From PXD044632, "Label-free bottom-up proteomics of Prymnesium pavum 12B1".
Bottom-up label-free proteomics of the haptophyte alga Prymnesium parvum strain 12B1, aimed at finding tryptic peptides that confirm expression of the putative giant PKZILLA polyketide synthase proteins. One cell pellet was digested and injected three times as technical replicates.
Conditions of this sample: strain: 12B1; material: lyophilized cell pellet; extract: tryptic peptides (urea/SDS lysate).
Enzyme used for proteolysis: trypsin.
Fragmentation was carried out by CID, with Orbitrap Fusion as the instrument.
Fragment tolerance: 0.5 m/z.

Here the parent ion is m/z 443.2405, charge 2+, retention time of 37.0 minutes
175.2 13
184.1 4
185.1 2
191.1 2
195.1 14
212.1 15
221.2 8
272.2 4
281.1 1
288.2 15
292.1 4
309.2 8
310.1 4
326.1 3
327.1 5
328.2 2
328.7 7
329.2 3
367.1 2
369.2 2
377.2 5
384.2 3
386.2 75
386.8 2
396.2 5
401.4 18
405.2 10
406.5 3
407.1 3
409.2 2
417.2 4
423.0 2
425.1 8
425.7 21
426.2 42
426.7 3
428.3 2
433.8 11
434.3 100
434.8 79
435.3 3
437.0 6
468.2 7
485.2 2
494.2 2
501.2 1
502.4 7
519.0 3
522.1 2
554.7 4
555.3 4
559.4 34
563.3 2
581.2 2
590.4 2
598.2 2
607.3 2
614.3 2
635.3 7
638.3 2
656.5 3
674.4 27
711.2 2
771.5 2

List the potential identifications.
NPDGTLLR - high

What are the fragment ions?
mz,ion
175.2,y1
288.2,y2
401.4,y3
502.4,y4
559.4,y5
674.4,y6
386.2,y7 2+
212.1,b2
327.1,b3
384.2,b4
485.2,b5
656.5,y6-H2O
195.1,b2-NH3
309.2,b3-H2O
468.2,b5-NH3
184.1,a2
434.3,parent-H2O 2+

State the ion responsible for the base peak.
The peak at m/z 434.3 is parent-H2O 2+: the whole peptide after loss of water.

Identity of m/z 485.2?
m/z 485.2, ion b5, the first 5 residues (NPDGT), charge 1+.

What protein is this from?
GUN4-like domain-containing protein (AB1Y20_009317, A0AB34K149), residues 147 to 154.

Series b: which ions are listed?
b2, b3, b4 and b5.